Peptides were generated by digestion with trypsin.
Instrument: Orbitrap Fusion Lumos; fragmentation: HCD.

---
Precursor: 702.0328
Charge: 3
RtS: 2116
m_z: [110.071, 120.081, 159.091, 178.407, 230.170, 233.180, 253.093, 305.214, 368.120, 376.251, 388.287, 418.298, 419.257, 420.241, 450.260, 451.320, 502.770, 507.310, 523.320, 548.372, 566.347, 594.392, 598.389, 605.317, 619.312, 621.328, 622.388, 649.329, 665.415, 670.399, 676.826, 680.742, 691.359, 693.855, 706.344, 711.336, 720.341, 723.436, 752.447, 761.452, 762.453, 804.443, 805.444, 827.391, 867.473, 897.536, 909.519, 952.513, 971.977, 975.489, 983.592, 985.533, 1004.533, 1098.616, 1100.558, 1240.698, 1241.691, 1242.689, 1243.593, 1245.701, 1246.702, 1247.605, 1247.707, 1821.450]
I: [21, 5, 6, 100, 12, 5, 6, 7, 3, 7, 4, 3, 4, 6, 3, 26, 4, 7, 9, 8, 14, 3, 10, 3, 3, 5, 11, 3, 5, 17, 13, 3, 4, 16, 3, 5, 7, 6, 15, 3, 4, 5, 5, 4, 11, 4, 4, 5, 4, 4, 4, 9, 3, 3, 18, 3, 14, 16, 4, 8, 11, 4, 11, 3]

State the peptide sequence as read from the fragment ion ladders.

The precursor is at m/z 702.0328, its charge is 3+, and its neutral mass is 2103.077 Da.

With water plus a proton (19.018) as the starting point, the y ladder from the C-terminus reads:
y1 451.320: +432.302 = K(+304.21)
y2 566.347: +115.027 = D
y3 665.415: +99.068 = V
y4 752.447: +87.032 = S
y5 867.473: +115.026 = D
y6 1004.533: +137.060 = H
Spacing between the final y ion and MH+: 1099.55 = residues left unassigned

b series (read from the N-terminus; start 1.007, a proton):
b1 376.251: +375.244 = A with the terminal +304.21
b2 523.320: +147.069 = F
b3 622.388: +99.068 = V
b4 723.436: +101.048 = T
b6 985.533: +262.097 = perhaps D + F, or M + M (order unknown)
b7 1100.558: +115.025 = D

Partial sequence: [TMTpro]-AFVT[gap 262.097]DHDSVDK[TMTpro].

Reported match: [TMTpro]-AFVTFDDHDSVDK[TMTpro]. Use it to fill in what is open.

- FD: calculated 262.095, observed 262.097
The whole peptide comes to 2103.077 Da, against 2103.077 measured.

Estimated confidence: confident, 99%
Annotation: 110.071 -> imm. H; 120.081 -> imm. F; 305.214 -> cleaved tag; 368.120 -> DDH internal; 376.251 -> b1; 451.320 -> y1; 502.770 -> y6^2+; 523.320 -> b2; 566.347 -> y2; 594.392 -> a3; 619.312 -> b8^2+; 622.388 -> b3; 665.415 -> y3; 676.826 -> b9^2+; 711.336 -> b10-18^2+; 720.341 -> b10^2+; 723.436 -> b4; 752.447 -> y4; 827.391 -> b12^2+; 867.473 -> y5; 985.533 -> b6; 1004.533 -> y6; 1100.558 -> b7